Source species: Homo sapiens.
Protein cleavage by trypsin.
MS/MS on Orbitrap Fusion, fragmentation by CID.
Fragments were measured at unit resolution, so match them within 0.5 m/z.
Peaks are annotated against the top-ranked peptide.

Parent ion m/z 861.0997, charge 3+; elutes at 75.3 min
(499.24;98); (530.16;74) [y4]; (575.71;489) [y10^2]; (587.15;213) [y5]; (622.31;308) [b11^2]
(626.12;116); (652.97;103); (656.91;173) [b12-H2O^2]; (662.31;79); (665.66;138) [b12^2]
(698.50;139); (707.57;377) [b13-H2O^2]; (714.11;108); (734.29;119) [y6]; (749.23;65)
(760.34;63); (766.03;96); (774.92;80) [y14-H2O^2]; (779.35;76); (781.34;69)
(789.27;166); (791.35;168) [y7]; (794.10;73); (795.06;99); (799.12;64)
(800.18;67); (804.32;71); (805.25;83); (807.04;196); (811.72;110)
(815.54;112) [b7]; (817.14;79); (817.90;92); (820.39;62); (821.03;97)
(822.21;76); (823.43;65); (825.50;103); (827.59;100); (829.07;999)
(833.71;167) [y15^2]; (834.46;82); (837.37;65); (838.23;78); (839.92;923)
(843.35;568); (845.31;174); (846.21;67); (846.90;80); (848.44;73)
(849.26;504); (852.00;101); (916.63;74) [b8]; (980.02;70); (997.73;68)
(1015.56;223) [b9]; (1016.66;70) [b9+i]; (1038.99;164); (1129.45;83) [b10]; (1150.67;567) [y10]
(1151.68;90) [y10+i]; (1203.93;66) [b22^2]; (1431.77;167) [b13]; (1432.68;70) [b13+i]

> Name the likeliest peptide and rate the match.
(+229.16)-IGGDAATTVNNSTPDFGFGGQK(+42.01)R
Reliability: confident